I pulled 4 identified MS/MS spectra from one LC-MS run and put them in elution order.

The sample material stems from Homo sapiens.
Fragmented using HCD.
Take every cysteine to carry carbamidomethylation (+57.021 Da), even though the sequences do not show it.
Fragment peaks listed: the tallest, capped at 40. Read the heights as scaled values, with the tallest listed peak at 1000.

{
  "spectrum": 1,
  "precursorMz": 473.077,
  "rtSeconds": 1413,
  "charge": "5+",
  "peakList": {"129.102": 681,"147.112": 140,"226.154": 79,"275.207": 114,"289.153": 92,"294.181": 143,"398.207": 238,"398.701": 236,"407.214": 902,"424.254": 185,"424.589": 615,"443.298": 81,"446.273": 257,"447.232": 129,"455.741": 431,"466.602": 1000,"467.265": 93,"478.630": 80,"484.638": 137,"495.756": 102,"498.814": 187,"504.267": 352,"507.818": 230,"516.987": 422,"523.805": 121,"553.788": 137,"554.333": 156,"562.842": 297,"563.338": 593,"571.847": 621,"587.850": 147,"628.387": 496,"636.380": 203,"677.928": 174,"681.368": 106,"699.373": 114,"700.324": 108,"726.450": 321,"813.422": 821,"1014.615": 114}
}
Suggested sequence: LQREATNPPVIQEEKPKKKK
Confidence in the match: very strong, 99%
Monoisotopic mass: 2360.3540 Da; Backbone bonds with an ion: 10 of 19; Organism: Homo sapiens; Observed mass: 2360.349 Da
Fragment matches:
y1: 147.112
y2: 275.207
y7^2+: 443.298
y8^2+: 507.818
y9^2+: 571.847
y10^2+: 628.387
y11^2+: 677.928
y12^2+: 726.450
y12^3+: 484.638
y13^3+: 516.987
b6: 699.373
b7: 813.422
b7^2+: 407.214
b8^2+: 455.741
b9^2+: 504.267
y1-H2O: 129.102
y8-H2O^2+: 498.814
y9-H2O^2+: 562.842
y9-NH3^2+: 563.338
b6-H2O: 681.368
b7-H2O^2+: 398.207
b7-NH3^2+: 398.701
b8-NH3^2+: 447.232
b9-NH3^2+: 495.756
internal KP: 226.154
internal PPV: 294.181

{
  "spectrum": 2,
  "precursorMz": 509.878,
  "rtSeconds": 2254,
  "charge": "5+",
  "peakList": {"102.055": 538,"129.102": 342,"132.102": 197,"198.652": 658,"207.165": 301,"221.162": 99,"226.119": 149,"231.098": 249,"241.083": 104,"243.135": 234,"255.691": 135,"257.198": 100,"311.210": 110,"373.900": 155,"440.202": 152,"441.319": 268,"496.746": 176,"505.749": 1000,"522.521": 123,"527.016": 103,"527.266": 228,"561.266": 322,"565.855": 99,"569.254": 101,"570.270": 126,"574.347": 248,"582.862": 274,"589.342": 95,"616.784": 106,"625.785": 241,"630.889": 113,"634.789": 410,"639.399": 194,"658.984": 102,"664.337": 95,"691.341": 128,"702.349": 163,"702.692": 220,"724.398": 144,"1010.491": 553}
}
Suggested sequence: KKALPQKIQELEEPEERHTEL
Confidence in the match: strong, 90%
Monoisotopic mass: 2544.3548 Da; Backbone bonds with an ion: 7 of 20; Organism: Homo sapiens; Observed mass: 2544.354 Da
Fragment matches:
y1: 132.102
y8: 1010.491
y8^2+: 505.749
y9^2+: 570.270
y10^2+: 634.789
y11^2+: 691.341
y17^3+: 702.349
b2: 257.198
b2^2+: 129.102
b4: 441.319
b4^2+: 221.162
b10^2+: 582.862
b11^2+: 639.399
y2-H2O: 243.135
y8-H2O^2+: 496.746
y9-H2O^2+: 561.266
y10-H2O^2+: 625.785
b3-NH3: 311.210
b10-NH3^2+: 574.347
b11-NH3^2+: 630.889
internal PQ: 226.119
internal TE: 231.098
internal PQKIQE: 724.398
immonium E: 102.055

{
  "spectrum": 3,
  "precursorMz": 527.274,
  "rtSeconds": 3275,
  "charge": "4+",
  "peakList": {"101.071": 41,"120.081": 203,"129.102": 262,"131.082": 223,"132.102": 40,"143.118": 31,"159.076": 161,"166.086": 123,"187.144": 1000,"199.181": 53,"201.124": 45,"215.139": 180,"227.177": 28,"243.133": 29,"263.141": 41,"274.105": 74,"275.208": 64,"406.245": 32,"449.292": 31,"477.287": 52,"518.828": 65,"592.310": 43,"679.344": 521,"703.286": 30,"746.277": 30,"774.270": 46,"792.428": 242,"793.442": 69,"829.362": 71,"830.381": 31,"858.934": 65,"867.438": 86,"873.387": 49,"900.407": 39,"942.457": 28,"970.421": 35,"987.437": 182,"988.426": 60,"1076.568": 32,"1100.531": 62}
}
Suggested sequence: TISAN(deam)GDKEIGNIISDAMKK
Confidence in the match: strong, 85%
Other possibilities: another sequence or form (very weak, 15%)
Monoisotopic mass: 2105.0674 Da; Backbone bonds with an ion: 9 of 19; Organism: Homo sapiens; Observed mass: 2105.067 Da
Fragment matches:
y2: 275.208
y3: 406.245
y4: 477.287
y5: 592.310
y6: 679.344
y7: 792.428
y10: 1076.568
y16^2+: 867.438
b2: 215.139
y1-H2O: 129.102
y16-NH3^2+: 858.934
a2: 187.144
internal SA-CO: 131.082
internal SA: 159.076
internal II-CO: 199.181
internal IS: 201.124
internal II: 227.177
internal EI: 243.133
internal SAN(deam): 274.105

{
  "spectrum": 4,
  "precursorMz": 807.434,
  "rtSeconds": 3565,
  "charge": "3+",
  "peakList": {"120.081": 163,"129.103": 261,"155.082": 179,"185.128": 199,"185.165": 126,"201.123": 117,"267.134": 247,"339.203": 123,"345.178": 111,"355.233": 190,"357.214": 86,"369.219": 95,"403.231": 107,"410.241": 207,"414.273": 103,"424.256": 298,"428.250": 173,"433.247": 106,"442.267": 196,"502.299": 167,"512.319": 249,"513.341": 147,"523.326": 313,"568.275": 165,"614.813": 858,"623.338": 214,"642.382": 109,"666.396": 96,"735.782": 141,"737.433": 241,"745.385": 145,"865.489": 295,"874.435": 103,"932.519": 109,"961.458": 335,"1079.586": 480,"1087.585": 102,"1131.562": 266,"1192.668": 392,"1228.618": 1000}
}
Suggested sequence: KGVNLPGAQVDLPGLSEQDVRDL
Confidence in the match: very strong, 99%
Monoisotopic mass: 2419.2707 Da; Backbone bonds with an ion: 13 of 22; Organism: Homo sapiens; Observed mass: 2419.280 Da
Fragment matches:
y3: 403.231
y4: 502.299
y6: 745.385
y7: 874.435
y8: 961.458
y10: 1131.562
y11: 1228.618
y11^2+: 614.813
b5: 512.319
b7: 666.396
b8: 737.433
b8^2+: 369.219
b9: 865.489
b9^2+: 433.247
b11: 1079.586
b12: 1192.668
b21^2+: 1087.585
internal PG: 155.082
internal LS: 201.123
internal LPGA: 339.203
internal VNLP: 424.256
internal PGAQVD: 568.275